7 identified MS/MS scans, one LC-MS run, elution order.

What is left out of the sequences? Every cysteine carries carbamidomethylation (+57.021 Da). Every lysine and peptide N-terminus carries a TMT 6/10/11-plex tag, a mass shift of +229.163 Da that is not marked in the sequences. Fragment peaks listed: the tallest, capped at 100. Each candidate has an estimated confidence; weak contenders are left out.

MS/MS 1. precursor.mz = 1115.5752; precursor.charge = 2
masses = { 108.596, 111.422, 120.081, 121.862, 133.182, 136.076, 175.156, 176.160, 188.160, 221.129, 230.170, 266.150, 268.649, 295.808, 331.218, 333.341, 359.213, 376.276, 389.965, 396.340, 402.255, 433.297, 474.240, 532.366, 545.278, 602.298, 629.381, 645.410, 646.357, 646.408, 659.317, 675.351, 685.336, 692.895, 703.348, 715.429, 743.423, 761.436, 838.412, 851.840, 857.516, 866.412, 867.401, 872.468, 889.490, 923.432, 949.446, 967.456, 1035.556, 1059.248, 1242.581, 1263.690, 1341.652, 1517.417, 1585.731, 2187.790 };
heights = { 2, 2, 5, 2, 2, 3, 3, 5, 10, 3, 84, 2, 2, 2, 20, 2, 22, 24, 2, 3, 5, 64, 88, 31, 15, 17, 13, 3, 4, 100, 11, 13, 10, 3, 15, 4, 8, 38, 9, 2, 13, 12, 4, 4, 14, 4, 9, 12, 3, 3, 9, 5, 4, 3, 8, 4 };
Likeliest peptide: EDAGTYTFQVQN(deam)NVGK - almost certain, 98%
Assigned peaks:
| m/z | ion |
|---|---|
| 646.408 | y4 |
| 474.240 | b2 |
| 230.170 | cleaved tag |
| 433.297 | y2 |
| 761.436 | y5 |
| 532.366 | y3 |
| 376.276 | y1 |
| 359.213 | b1 |
| 331.218 | a1 |
| 602.298 | b4 |
| 545.278 | b3 |
| 703.348 | b5 |
| 889.490 | y6 |
| 629.381 | y4-NH3 |
| 675.351 | a5 |
| 866.412 | b6 |
| 967.456 | b7 |
| 685.336 | b5-H2O |
| 838.412 | a6 |
| 1242.581 | b9 |
| 949.446 | b7-H2O |
| 120.081 | F immonium |
| 1263.690 | y9 |
| 872.468 | y6-NH3 |
| 1341.652 | b10 |
| 136.076 | Y immonium |

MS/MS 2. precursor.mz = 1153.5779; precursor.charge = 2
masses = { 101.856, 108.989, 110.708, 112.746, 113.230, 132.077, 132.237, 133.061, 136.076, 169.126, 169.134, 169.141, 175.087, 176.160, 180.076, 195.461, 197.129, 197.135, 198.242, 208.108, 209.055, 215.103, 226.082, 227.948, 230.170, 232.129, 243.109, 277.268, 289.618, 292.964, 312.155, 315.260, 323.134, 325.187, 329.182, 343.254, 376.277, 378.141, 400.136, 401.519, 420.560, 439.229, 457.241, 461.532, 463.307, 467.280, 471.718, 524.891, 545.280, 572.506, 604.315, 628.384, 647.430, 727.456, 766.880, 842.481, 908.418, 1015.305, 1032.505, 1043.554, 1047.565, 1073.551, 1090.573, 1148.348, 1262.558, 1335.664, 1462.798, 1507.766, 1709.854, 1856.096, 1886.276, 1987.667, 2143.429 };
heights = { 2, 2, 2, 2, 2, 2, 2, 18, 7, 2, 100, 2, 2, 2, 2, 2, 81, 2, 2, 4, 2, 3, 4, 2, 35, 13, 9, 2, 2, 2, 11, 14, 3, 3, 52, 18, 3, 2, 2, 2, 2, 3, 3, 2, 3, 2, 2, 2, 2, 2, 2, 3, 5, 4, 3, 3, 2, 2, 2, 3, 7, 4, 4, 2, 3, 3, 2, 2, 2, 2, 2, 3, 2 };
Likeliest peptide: IPSTVDSNYQQSSVNQPVN - almost certain, 99%
Assigned peaks:
| m/z | ion |
|---|---|
| 329.182 | y3 |
| 230.170 | cleaved tag |
| 133.061 | y1 |
| 343.254 | b1 |
| 315.260 | a1 |
| 232.129 | y2 |
| 312.155 | y3-NH3 |
| 136.076 | Y immonium |
| 727.456 | b5 |
| 457.241 | y4 |
| 325.187 | internal-QPV |
| 439.229 | y4-H2O |
| 215.103 | y2-NH3 |
| 628.384 | b4 |
| 842.481 | b6 |
| 1043.554 | b8 |

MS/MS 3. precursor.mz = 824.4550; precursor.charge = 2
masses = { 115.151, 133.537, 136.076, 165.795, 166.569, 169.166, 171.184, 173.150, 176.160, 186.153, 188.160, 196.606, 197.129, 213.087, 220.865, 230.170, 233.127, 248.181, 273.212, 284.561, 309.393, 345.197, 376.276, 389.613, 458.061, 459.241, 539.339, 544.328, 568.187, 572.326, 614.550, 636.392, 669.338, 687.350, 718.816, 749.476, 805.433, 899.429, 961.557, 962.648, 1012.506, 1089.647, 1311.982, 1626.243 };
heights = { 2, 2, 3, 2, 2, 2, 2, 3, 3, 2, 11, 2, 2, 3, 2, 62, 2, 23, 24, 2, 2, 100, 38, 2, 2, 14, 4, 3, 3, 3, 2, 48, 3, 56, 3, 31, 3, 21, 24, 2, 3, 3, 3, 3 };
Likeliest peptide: N(deam)NLDPDLPYK - almost certain, 98%
Assigned peaks:
| m/z | ion |
|---|---|
| 345.197 | b1 |
| 230.170 | cleaved tag |
| 687.350 | b4 |
| 636.392 | y3 |
| 376.276 | y1 |
| 749.476 | y4 |
| 961.557 | y6 |
| 899.429 | b6 |
| 459.241 | b2 |
| 539.339 | y2 |
| 544.328 | a3 |
| 213.087 | internal-DP |
| 572.326 | b3 |
| 669.338 | b4-H2O |
| 1012.506 | b7 |
| 136.076 | Y immonium |

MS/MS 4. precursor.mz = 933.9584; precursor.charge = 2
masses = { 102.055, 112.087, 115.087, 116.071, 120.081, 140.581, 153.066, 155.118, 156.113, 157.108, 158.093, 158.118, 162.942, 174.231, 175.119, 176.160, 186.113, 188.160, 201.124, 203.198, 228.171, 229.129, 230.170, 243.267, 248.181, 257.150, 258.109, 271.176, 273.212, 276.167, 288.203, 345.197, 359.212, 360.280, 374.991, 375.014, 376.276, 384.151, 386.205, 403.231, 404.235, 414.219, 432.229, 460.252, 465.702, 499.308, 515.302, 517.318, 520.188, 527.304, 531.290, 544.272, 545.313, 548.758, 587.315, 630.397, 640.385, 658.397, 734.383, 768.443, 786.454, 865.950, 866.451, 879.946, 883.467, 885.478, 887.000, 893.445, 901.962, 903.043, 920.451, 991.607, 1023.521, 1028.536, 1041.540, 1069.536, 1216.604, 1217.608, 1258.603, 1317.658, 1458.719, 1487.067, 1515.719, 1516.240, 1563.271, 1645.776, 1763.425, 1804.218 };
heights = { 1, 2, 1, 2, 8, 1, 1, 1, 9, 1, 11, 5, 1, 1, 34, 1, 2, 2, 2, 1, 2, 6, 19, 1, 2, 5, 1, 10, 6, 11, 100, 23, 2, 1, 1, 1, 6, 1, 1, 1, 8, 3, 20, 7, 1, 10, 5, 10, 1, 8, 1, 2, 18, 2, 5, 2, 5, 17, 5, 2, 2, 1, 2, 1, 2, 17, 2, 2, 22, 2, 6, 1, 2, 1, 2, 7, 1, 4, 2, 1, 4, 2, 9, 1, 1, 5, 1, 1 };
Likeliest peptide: DSLLQD(-h2o)GEFTM(ox)DLR - highly likely, 85%
Assigned peaks:
| m/z | ion |
|---|---|
| 288.203 | y2 |
| 175.119 | y1 |
| 345.197 | b1 |
| 901.962 | prec-CH4SO(2+) |
| 432.229 | b2 |
| 230.170 | cleaved tag |
| 545.313 | b3 |
| 658.397 | b4 |
| 158.093 | y1-NH3 |
| 271.176 | y2-NH3 |
| 517.318 | a3 |
| 1515.719 | b12-CH4SO |
| 404.235 | a2 |
| 120.081 | F immonium |
| 527.304 | b3-H2O |
| 1069.536 | b8 |
| 920.451 | y8-CH4SO |
| 640.385 | b4-H2O |
| 734.383 | y6-CH4SO |
| 587.315 | y5-CH4SO |
| 1458.719 | y13-CH4SO |
| 414.219 | b2-H2O |
| 786.454 | b5 |
| 883.467 | b6 |
| 112.087 | R-NH3 immonium |
| 1041.540 | a8 |
| 1258.603 | y11-CH4SO |
| 768.443 | b5-H2O |
| 201.124 | internal-SL |
| 630.397 | a4 |
| 866.451 | b6-NH3 |
| 403.231 | y3 |
| 1317.658 | b10 |
| 1216.604 | b9 |
| 102.055 | E immonium |
| 386.205 | y3-NH3 |
| 157.108 | y1-H2O |

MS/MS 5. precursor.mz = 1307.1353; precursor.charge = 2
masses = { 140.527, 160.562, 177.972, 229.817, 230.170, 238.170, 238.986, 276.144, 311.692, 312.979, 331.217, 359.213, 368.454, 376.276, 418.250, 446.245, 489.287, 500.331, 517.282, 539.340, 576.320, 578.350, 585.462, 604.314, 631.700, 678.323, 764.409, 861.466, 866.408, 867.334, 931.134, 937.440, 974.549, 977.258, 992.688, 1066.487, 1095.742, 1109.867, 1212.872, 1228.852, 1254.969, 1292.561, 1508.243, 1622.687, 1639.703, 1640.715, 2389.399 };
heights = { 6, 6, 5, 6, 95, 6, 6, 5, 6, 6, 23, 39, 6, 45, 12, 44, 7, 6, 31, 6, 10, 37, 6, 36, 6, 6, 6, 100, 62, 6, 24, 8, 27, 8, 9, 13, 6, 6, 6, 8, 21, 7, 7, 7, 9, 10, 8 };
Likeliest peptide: ESASFDAEISEEDIPGEW(ox)K - highly likely, 90%
Assigned peaks:
| m/z | ion |
|---|---|
| 861.466 | y5 |
| 230.170 | cleaved tag |
| 866.408 | b6 |
| 376.276 | y1 |
| 446.245 | b2 |
| 359.213 | b1 |
| 578.350 | y2 |
| 604.314 | b4 |
| 517.282 | b3 |
| 974.549 | y6 |
| 331.217 | a1 |
| 1066.487 | b8 |
| 418.250 | a2 |
| 1640.715 | b13 iso1 |
| 576.320 | a4 |
| 1639.703 | b13 |
| 937.440 | b7 |
| 489.287 | a3 |
| 764.409 | y4 |

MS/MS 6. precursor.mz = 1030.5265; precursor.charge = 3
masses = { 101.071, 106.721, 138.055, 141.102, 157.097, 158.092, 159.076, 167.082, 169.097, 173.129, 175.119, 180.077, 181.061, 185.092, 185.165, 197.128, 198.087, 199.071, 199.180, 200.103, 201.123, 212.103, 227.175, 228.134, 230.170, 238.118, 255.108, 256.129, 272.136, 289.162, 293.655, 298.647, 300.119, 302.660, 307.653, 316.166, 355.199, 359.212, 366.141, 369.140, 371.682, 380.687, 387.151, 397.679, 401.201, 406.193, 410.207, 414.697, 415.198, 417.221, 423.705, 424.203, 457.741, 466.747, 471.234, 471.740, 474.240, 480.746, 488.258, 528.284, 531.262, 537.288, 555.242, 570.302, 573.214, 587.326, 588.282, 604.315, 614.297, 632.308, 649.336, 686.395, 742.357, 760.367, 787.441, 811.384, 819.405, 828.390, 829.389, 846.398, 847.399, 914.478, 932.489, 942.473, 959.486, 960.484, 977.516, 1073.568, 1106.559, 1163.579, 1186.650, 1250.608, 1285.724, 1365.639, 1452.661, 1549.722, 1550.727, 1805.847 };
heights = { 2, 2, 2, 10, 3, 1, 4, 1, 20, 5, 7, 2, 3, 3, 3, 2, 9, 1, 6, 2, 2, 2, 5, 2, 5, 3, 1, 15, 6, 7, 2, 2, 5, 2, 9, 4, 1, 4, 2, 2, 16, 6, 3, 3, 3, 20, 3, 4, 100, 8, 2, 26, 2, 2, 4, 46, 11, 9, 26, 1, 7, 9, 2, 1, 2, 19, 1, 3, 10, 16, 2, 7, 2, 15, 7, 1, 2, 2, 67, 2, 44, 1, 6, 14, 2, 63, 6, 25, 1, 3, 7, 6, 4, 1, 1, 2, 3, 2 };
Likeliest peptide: EDGTQSLIIVPASPSDSGEW(kyn)TVVAQNR - highly likely, 90%
Assigned peaks:
| m/z | ion |
|---|---|
| 829.389 | b6-H2O |
| 960.484 | b7 |
| 847.399 | b6 |
| 488.258 | y4 |
| 1073.568 | b8 |
| 169.097 | internal-PA |
| 587.326 | y5 |
| 632.308 | b4 |
| 256.129 | internal-PAS |
| 760.367 | b5 |
| 942.473 | b7-H2O |
| 474.240 | b2 |
| 141.102 | internal-PA-CO |
| 614.297 | b4-H2O |
| 480.746 | y8-NH3(2+) |
| 417.221 | y3 |
| 175.119 | y1 |
| 531.262 | b3 |
| 686.395 | y6 |
| 787.441 | y7 |
| 1186.650 | b9 |
| 289.162 | y2 |
| 977.516 | y8 |
| 199.180 | internal-LI-CO |
| 1250.608 | y11 |
| 272.136 | y2-NH3 |
| 932.489 | a7 |
| 230.170 | cleaved tag |
| 173.129 | internal-SL-CO |
| 227.175 | internal-LI |
| 300.119 | internal-PSD |
| 471.234 | y4-NH3 |
| 359.212 | b1 |
| 159.076 | internal-GT |
| 1285.724 | b10 |
| 185.092 | internal-SP |
| 238.118 | internal-PAS-H2O |
| 604.315 | a4 |
| 387.151 | internal-SPSD |
| 157.097 | internal-SP-CO |
| 1550.727 | y14 iso1 |
| 1163.579 | y10 |
| 573.214 | internal-PSDSGE |
| 1549.722 | y14 |
| 742.357 | b5-H2O |
| 555.242 | internal-PASPSD |
| 200.103 | internal-AQ |
| 197.128 | internal-VP |
| 819.405 | a6 |
| 201.123 | internal-SL |
| 101.071 | Q immonium |
| 1365.639 | y12 |
| 1452.661 | y13 |
| 158.092 | y1-NH3 |
| 1106.559 | y9 |
| 167.082 | internal-SP-H2O |
| 355.199 | internal-VPAS |
| 570.302 | y5-NH3 |

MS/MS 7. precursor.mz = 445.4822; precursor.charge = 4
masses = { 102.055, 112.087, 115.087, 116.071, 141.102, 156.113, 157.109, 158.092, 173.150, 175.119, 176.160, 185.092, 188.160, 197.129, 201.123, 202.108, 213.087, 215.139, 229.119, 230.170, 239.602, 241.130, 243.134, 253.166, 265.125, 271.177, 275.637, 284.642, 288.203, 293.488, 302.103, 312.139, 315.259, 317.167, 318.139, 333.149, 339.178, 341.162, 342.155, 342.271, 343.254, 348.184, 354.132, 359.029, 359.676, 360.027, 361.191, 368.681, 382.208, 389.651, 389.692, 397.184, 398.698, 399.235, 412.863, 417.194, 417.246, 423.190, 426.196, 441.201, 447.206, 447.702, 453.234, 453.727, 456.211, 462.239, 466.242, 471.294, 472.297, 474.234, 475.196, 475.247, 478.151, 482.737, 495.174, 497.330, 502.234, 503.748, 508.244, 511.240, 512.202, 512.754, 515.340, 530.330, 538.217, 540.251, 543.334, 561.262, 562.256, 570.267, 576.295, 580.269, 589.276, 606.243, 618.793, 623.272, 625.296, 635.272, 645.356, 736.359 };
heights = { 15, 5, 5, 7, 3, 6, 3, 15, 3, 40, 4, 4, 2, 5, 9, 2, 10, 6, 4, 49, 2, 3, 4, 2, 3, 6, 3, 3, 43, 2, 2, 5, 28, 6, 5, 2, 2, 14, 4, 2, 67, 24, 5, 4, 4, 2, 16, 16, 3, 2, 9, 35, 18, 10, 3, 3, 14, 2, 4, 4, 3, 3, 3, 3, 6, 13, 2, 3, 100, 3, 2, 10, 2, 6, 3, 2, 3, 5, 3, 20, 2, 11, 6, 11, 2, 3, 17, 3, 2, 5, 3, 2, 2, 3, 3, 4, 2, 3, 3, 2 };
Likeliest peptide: LEAPDIDLDLELR and a calcium ion in place of two protons (+37.947 Da), position not fixed by the fragments - highly likely, 90%
Assigned peaks:
| m/z | ion |
|---|---|
| 472.297 | b2 |
| 343.254 | b1 |
| 230.170 | cleaved tag |
| 288.203 | y2 |
| 175.119 | y1 |
| 315.259 | a1 |
| 398.698 | y6(2+) |
| 543.334 | b3 |
| 102.055 | E immonium |
| 158.092 | y1-NH3 |
| 417.246 | y3 |
| 530.330 | y4 |
| 512.754 | y8(2+) |
| 213.087 | internal-PD |
| 399.235 | y3-H2O |
| 201.123 | internal-DI-CO |
| 389.692 | y6-H2O(2+) |
| 515.340 | a3 |
| 271.177 | y2-NH3 |
| 456.211 | y7(2+) |
| 215.139 | internal-LE-CO |
| 112.087 | R-NH3 immonium |
| 570.267 | y9(2+) |
| 503.748 | y8-H2O(2+) |
| 185.092 | internal-PD-CO |
| 342.155 | y5(2+) |
| 229.119 | internal-DI |
| 243.134 | internal-LE |
| 441.201 | internal-PDID |
| 447.206 | y7-H2O(2+) |
| 495.174 | internal-IDLD(ca) |
| 561.262 | y9-H2O(2+) |
| 157.109 | y1-H2O |
| 447.702 | y7-NH3(2+) |
| 618.793 | y10(2+) |
| 333.149 | y5-H2O(2+) |

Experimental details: Source organism: Mus musculus. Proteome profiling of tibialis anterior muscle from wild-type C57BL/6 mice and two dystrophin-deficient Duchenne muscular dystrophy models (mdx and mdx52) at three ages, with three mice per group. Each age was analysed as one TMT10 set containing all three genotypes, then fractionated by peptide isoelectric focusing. Sample details: strain: C57BL/6 background; material: tibialis anterior muscle; health: mixed: healthy and Duchenne muscular dystrophy models; time: 16 weeks of age; multiplexed genotypes: wild type, mdx, mdx52 (3 mice each); fraction: IEF fraction 02. Digestion was done with trypsin. The instrument in this experiment was Q Exactive; ions were fragmented by HCD.